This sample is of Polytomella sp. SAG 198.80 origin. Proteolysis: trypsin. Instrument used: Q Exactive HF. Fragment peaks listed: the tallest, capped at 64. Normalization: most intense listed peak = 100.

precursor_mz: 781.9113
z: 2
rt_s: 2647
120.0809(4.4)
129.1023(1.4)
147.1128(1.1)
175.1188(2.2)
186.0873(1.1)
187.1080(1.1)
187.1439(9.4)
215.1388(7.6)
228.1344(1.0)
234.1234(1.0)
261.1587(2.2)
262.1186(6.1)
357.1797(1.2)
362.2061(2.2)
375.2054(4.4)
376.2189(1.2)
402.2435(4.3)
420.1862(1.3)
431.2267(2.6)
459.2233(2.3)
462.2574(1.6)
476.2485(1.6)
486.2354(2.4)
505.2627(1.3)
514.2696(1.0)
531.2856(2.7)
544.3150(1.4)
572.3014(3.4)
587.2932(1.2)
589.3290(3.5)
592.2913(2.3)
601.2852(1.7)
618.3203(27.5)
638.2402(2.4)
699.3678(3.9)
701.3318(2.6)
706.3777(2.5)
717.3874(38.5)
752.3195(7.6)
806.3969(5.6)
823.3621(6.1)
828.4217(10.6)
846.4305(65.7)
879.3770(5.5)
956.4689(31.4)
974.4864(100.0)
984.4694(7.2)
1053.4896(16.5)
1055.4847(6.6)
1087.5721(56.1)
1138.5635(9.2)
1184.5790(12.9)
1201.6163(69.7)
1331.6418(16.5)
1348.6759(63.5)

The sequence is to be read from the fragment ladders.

Precursor m/z 781.9113 at 2+ works out to 1561.808 Da neutral mass.

y ladder, read from the C-terminal end, beginning with water plus a proton (19.018):
y1 175.1188: +156.1010 = R
y3 402.2435: +227.1247 = a gap (could be A + R, or L/I + N, or Q + V, in either order)
y4 531.2856: +129.0421 = E
y5 618.3203: +87.0347 = S
y? 974.4864: +356.1661 = a gap, not read here
y? 1087.5721: +113.0857 = L/I
y? 1201.6163: +114.0442 = N
y? 1348.6759: +147.0596 = F
Gap between the last y ion and the whole peptide (MH+): 214.14 = a gap (could be L/I + T, in either order)

b series (read from the N-terminus; start 1.007, a proton):
b2 215.1388: +214.1315 = a gap (could be L/I + T, in either order)
b3 362.2061: +147.0673 = F
b4 476.2485: +114.0424 = N
b5 589.3290: +113.0805 = L/I
b6 717.3874: +128.0584 = Q
b7 846.4305: +129.0431 = E

Joining the ladders at b 846.4305 and y 618.3203: 99.07 = V

Sequence with mass gaps: <gap 214.1315>FNLQEVSE<gap 227.1247>R. Read L as L or I.

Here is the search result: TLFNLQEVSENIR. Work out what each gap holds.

TL weighs 214.132, for the gap of 214.1315.
NI weighs 227.127, for the gap of 227.1247.
Its calculated mass is 1561.810 Da, and the precursor gives 1561.808.

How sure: 0.99
Peak identities:
175.1188,y1
402.2435,y3
531.2856,y4
618.3203,y5
974.4864,y8
1087.5721,y9
1201.6163,y10
1348.6759,y11
215.1388,b2
362.2061,b3
476.2485,b4
589.3290,b5
717.3874,b6
846.4305,b7
601.2852,y5-NH3
699.3678,y6-H2O
956.4689,y8-H2O
1184.5790,y10-NH3
1331.6418,y11-NH3
459.2233,b4-NH3
572.3014,b5-NH3
828.4217,b7-H2O
187.1439,a2
187.1080,int VS
228.1344,int NL
234.1234,int FN-CO
261.1587,int LF
262.1186,int FN
120.0809,immonium F